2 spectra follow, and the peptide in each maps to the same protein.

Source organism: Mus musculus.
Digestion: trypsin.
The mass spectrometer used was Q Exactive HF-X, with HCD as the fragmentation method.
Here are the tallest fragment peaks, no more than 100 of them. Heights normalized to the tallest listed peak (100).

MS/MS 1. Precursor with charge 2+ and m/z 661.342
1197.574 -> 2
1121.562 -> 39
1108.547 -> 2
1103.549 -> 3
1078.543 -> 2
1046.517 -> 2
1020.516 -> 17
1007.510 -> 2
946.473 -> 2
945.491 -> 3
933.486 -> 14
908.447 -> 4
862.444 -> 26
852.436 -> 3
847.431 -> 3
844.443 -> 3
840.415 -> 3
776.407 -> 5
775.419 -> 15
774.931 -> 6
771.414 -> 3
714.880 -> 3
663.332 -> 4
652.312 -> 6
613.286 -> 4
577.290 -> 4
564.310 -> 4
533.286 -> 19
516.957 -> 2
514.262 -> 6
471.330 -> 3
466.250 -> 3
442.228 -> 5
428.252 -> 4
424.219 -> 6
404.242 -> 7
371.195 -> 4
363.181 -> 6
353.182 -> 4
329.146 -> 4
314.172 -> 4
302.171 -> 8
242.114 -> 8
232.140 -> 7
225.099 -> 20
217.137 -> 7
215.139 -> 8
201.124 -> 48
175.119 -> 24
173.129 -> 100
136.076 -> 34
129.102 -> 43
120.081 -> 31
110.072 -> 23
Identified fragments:
175.119,y1 +R
232.140,y2 +G
363.181,y3 +M
533.286,y5 +GL
775.419,y7 +IE
862.444,y8 +S
933.486,y9 +A
1020.516,y10 +S
1121.562,y11 +T
201.124,b2 +TV
302.171,b3 +T
1103.549,y11-H2O
371.195,b4-H2O
442.228,b5-H2O
173.129,a2
Sequence: TVTSASIEGLMGR (near certain, 99%)

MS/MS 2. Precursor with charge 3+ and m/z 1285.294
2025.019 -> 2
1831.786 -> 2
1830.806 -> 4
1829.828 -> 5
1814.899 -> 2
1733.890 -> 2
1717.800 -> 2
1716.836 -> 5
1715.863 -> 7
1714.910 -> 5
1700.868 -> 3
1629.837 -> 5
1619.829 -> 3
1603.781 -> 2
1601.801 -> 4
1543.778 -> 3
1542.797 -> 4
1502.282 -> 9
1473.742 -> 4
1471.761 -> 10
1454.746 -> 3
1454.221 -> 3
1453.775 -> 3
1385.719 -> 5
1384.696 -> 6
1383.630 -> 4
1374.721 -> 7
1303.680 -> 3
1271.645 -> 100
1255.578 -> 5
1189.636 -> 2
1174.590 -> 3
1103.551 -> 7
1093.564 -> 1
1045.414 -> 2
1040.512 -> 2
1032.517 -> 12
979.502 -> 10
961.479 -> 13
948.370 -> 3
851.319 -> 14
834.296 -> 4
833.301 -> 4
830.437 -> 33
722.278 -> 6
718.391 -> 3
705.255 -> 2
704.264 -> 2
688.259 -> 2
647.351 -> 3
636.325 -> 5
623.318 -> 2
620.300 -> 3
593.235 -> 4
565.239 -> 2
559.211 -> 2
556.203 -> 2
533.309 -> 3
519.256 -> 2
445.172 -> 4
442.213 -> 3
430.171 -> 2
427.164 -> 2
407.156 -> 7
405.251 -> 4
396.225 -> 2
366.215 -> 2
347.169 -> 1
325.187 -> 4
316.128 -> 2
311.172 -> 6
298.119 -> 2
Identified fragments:
347.169,y3 +DGR
519.256,y5 +TA
620.300,y6 +T
830.437,y8 +PI
961.479,y9 +M
1032.517,y10 +A
1103.551,y11 +A
1174.590,y12 +A
1271.645,y13 +P
636.325,y13 2+
1471.761,y15 +SL
1542.797,y16 +A
1629.837,y17 +S
1700.868,y18 +A
1814.899,y19 +N
1502.282,y31 2+
407.156,b3 +YDQ
593.235,b4 +W
722.278,b5 +E
851.319,b6 +E
948.370,b7 +P
1255.578,b10 +PPL
1383.630,b12 +GA
1829.828,b16
1454.746,y15-NH3
1715.863,y34-NH3 2+
704.264,b5-H2O
705.255,b5-NH3
833.301,b6-H2O
834.296,b6-NH3
565.239,a4
298.119,internal-WE-H2O
311.172,internal-PAAA
316.128,internal-WE
325.187,internal-NPL
396.225,internal-PLNA
405.251,internal-PPPL
427.164,internal-WEE-H2O
430.171,internal-DQW
442.213,internal-PAAAM
445.172,internal-WEE
533.309,internal-PPPLGA
Sequence: YDQWEEPPPLGANAFNPLNASASLPAAAMPITTADGR (near certain, 99%)

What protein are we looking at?
Nuclear receptor corepressor 2 (Ncor2, Q9WU42).